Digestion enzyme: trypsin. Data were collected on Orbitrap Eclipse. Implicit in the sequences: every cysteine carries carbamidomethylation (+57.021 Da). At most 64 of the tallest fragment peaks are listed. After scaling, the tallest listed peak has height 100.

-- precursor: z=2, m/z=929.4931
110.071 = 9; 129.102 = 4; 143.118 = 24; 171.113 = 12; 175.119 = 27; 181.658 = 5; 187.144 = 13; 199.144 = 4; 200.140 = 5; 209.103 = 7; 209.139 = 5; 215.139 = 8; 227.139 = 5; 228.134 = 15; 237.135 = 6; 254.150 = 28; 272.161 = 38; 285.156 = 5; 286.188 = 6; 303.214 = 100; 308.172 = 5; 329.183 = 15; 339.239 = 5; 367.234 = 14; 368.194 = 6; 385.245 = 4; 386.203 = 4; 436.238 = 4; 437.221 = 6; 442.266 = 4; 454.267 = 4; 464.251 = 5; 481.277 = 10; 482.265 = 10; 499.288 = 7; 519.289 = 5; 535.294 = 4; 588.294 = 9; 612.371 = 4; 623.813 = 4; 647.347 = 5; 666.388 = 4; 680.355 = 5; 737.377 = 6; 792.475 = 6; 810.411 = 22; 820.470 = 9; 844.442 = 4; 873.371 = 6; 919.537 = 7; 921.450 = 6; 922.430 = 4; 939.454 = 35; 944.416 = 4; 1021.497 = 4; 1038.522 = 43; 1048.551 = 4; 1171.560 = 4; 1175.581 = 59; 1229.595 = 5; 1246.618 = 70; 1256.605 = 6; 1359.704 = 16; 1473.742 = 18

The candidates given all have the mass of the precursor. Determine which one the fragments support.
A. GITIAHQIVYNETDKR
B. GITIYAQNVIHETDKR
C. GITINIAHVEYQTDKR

C

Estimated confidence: very strong, 99%
What each peak is:
y1	175.119
y2	303.214
y4	519.289
y5	647.347
y6	810.411
y7	939.454
y8	1038.522
y9	1175.581
y9²⁺	588.294
y10	1246.618
y10²⁺	623.813
y11	1359.704
y11²⁺	680.355
y12	1473.742
y12²⁺	737.377
y14²⁺	844.442
b2	171.113
b3	272.161
b4	385.245
b5	499.288
b6	612.371
b8	820.470
b9	919.537
y2-NH3	286.188
y7-H2O	921.450
y7-NH3	922.430
y8-NH3	1021.497
y10-NH3	1229.595
b3-H2O	254.150
b4-H2O	367.234
b5-H2O	481.277
b5-NH3	482.265
b7-NH3	666.388
a2	143.118
a8	792.475
int IT-CO	187.144
int IN-CO	200.140
int AH	209.103
int HV-CO	209.139
int IT	215.139
int IN	228.134
int HV	237.135
int AHV	308.172
int TIN	329.183
int ITIN	442.266
imm. H	110.071